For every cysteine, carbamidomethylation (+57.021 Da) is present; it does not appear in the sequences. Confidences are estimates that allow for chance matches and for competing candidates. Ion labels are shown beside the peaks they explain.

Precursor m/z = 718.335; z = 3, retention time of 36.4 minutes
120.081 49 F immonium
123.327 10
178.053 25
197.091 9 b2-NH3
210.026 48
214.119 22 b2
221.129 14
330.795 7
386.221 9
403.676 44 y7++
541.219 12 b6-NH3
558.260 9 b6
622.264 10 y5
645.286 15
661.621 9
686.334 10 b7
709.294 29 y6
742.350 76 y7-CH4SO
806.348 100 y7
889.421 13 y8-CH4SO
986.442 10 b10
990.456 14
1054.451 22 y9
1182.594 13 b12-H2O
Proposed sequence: VNTDGAKDQGITFPSGDM(ox)QR 90%
Modified residues: oxidation on M18
Chemical formula: C88H141N27O34S
Calculated monoisotopic mass: 2151.9855 Da
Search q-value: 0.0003
Neutral mass: 2151.983 Da
Order not fixed by the main ion series: V1-N2, T3-A6, D8-G10, T12-F13, G16-R20

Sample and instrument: The proteins were cleaved with trypsin. Fragmentation: HCD; instrument: Q Exactive.